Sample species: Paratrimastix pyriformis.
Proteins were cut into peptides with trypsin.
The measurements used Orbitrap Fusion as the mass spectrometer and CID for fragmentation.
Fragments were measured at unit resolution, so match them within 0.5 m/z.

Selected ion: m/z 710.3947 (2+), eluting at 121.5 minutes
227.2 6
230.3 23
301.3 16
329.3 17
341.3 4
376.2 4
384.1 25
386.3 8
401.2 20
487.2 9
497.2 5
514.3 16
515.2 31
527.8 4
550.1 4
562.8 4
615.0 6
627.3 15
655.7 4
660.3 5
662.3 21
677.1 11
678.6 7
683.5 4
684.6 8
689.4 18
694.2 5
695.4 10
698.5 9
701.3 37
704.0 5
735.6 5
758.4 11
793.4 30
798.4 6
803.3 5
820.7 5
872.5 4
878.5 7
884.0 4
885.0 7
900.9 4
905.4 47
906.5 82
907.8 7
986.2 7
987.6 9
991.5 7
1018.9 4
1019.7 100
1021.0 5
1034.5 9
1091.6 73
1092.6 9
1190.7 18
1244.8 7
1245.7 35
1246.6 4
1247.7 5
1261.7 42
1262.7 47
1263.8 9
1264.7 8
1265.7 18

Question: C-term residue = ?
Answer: R = arginine.

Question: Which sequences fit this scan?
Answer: [TMT6plex]-VGEFMLLPER - very high

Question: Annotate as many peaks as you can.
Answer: 401.2 (y3), 514.3 (y4), 627.3 (y5), 758.4 (y6), 905.4 (y7), 1034.5 (y8), 1091.6 (y9), 329.3 (b1), 386.3 (b2), 515.2 (b3), 662.3 (b4), 793.4 (b5), 906.5 (b6), 1019.7 (b7), 1245.7 (b9), 384.1 (y3-NH3), 301.3 (a1), 487.2 (a3), 878.5 (a6), 701.3 (prec-H2O^2), 1092.6 (y9 isotope), 1246.6 (b9 isotope)

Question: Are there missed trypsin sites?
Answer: Zero missed sites.

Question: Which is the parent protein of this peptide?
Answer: Multidrug resistance-associated protein (PAPYR_10096, A0ABQ8UDV7), residues 409 to 418.

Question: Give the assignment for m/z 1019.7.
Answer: The peak at m/z 1019.7 is b7: the first 7 residues (VGEFMLL), charge 1+.

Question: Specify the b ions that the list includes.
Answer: b1, b2, b3, b4, b5, b6, b7 and b9.